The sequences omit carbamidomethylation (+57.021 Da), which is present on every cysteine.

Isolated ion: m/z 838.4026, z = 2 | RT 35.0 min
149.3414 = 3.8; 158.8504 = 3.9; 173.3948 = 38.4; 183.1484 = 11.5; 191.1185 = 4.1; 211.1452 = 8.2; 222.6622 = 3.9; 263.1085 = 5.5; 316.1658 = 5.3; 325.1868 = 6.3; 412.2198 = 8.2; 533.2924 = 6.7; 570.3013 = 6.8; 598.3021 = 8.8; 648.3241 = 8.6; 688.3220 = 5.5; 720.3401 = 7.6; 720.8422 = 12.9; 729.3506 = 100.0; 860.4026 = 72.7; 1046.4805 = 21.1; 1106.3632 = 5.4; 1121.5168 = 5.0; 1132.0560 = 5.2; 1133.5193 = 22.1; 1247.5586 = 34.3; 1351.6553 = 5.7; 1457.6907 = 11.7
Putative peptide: FAPINSWPDN(+0.98)ASLDK - firm, 98%
PTMs: deamidation on N10 | Elemental formula: C76H110N18O25 | Monoisotopic mass: 1674.7890 Da | Cleavages seen: 8 of 14 | Source protein: Catalase-peroxidase (katG, A0A0D8FQQ1) | Protein positions: 118-132 | Organism: Ferrimicrobium acidiphilum | Neutral mass: 1674.791 Da
Fragment annotation:
ion	m/z
y13^2	729.3506
y8	860.4026
y11	1247.5586
y10	1133.5193
y9	1046.4805
y13-17^2	720.8422
y13	1457.6907
PI-28 internal	183.1484
PINSW internal	598.3021
y6	648.3241
PINS internal	412.2198
PI internal	211.1452
y13-18^2	720.3401
y5	533.2924
PIN internal	325.1868
b3	316.1658
a2	191.1185

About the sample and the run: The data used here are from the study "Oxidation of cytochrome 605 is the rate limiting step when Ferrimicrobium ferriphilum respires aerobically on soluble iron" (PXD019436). Taxonomy: Ferrimicrobium acidiphilum DSM 19497. The sample: run type: fraction series; strain: DSM 19497; material: cells; fraction: basic reverse phase fraction 09. Digestion enzyme: trypsin. Fragmentation was carried out by HCD, with Orbitrap Fusion as the instrument.